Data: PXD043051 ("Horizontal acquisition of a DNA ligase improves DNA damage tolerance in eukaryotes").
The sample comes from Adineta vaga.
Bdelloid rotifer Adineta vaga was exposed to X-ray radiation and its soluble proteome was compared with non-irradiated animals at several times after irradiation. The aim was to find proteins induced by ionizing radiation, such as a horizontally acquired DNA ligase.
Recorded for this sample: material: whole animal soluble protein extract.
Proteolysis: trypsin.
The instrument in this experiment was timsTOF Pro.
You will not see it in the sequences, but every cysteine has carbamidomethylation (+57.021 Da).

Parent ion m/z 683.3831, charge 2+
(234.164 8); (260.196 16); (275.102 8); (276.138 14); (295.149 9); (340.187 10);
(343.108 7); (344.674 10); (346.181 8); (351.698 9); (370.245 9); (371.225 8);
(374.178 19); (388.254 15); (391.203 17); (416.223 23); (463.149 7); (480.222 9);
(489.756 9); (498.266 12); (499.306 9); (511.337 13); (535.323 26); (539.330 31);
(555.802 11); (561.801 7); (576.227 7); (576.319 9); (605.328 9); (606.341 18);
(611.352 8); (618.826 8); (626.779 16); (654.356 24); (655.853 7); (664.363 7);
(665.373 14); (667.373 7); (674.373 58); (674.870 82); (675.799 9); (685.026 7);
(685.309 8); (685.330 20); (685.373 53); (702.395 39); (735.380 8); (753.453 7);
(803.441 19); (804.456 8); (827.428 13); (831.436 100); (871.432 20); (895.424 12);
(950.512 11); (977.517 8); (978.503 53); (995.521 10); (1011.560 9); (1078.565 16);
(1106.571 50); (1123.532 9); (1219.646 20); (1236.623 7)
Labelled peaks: y2 (260.196); y3 (388.254); y4 (535.323); y5 (664.363); y6 (827.428); y8 (1011.560); y10^2 (605.328); b5 (539.330); b6 (702.395); b6^2 (351.698); b7 (831.436); b7^2 (416.223); b8 (978.503); b8^2 (489.756); b9 (1106.571); b10 (1219.646); y3-H2O (370.245); y3-NH3 (371.225); b6-NH3 (685.373); a5 (511.337); a7 (803.441); a8 (950.512); a9 (1078.565); parent-H2O^2 (674.373); parent-NH3^2 (674.870)
Top candidate: RPTAIYEFQLK
How sure: confident
Elemental formula: C64H100N16O17 | Calculated mass: 1364.7452 Da | Error: +4.7 ppm | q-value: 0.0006 | Order not fixed by the main ion series: P2-T3, A4-I5